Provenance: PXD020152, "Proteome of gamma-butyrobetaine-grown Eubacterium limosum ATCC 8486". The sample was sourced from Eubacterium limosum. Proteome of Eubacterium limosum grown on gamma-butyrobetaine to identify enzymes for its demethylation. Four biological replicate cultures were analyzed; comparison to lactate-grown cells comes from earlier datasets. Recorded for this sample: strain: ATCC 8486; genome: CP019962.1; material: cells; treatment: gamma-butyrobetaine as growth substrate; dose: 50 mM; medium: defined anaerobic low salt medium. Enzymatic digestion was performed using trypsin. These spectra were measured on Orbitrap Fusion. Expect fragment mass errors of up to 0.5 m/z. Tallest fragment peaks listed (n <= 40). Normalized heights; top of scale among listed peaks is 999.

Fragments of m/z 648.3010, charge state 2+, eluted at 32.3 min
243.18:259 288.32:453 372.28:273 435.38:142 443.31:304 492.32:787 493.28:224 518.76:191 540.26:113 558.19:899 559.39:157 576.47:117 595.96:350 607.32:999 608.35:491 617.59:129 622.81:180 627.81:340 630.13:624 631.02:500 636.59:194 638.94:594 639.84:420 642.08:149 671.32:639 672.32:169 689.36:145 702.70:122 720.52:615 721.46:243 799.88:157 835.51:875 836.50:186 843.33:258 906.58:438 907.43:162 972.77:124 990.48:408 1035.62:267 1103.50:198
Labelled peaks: y5 = 607.32, y7 = 835.51, y4 = 492.32, b6-H2O = 671.32, y6 = 720.52, precursor-H2O++ = 638.94, y5 iso1 = 608.35, y2 = 288.32, y8 = 906.58, b9-H2O = 990.48, b4-H2O = 443.31, b3-H2O = 372.28, y9 = 1035.62, b2-H2O = 243.18, b8-H2O = 843.33, y6 iso1 = 721.46, y4 iso1 = 493.28, b10-H2O = 1103.50, y7 iso1 = 836.50, b6-H2O iso1 = 672.32, y8 iso1 = 907.43, b6 = 689.36, y3 = 435.38
Putative peptide: EMEADLN[Deamidated]GFLR
Confidence: almost certain, 98%
Formula: C55H86N14O20S
Precursor mass error: +0.8 ppm
From protein: Bh protein (B2M23_06005, A0AAC9QSU2)
Species: Eubacterium limosum
Precursor neutral mass: 1294.587 Da
Residues whose order the peaks leave open: E1-M2, L10-R11